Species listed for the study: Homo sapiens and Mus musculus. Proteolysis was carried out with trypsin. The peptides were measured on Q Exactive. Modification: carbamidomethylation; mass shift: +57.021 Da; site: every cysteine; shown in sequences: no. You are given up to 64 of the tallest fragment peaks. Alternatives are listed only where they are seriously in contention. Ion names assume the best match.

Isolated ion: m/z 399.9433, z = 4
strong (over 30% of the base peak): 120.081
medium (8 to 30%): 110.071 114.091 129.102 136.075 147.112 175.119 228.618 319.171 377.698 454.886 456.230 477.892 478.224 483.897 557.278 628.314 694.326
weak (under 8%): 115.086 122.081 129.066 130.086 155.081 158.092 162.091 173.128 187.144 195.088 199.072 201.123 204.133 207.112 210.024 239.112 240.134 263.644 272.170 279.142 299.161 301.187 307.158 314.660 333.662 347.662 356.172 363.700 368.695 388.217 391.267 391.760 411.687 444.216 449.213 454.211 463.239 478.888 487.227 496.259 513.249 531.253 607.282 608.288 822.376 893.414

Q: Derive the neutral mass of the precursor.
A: In daltons, 1595.744, from (m/z − 1.00728) × 4.

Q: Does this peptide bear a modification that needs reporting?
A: No modifications to list.

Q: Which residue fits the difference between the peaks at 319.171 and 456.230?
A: The separation is 137.059, consistent with histidine (H) at residue mass 137.059.

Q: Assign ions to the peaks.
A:
- Imm-F, 120.08
- y13+++, 483.90
- Imm-H, 110.07
- y4, 456.23
- Imm-Y, 136.08
- y3, 319.17
- y5, 557.28
- y1, 175.12
- y4++, 228.62
- y6, 628.31
- y12+++, 454.89
- a2, 207.11
- y5++, 279.14
- y6++, 314.66
- TH internal, 239.11
- y1-NH3, 158.09
- GRTE internal, 444.22
- HG internal, 195.09

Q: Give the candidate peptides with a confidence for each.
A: FSGRTEYQATHGSR (confidence 0.99)